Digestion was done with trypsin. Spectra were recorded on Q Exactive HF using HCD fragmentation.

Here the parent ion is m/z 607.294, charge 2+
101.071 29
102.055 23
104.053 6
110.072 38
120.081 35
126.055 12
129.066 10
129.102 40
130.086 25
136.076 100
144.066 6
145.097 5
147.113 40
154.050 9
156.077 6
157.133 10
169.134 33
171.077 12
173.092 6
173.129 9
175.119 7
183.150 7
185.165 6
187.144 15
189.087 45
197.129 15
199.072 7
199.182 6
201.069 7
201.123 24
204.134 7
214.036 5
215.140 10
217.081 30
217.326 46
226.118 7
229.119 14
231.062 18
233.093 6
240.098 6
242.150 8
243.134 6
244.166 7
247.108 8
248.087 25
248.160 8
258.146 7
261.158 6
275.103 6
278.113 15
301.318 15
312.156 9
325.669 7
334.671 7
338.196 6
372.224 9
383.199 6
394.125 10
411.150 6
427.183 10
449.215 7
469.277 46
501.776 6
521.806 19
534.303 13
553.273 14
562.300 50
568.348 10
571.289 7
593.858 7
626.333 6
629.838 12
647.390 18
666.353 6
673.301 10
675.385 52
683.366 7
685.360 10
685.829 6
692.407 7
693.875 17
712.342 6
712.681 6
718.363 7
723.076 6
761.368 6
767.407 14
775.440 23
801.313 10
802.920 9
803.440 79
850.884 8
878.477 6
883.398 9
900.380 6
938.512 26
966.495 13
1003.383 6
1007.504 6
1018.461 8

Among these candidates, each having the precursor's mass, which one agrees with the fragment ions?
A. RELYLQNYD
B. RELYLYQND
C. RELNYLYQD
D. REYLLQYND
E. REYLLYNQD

Answer D: REYLLQYND. Per candidate, the matched b and y ions number 5 for A, 5 for B, 0 for C, 8 for D and 4 for E.

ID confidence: 0.95
Ion assignments:
imm. Q: 101.071
imm. E: 102.055
imm. Y: 136.076
y2-NH3: 231.062
y2: 248.087
b5^2: 338.196
y3-NH3: 394.125
y3: 411.150
b3: 449.215
a4: 534.303
b4: 562.300
a5: 647.390
b5: 675.385
b6: 803.440
a7: 938.512
b7: 966.495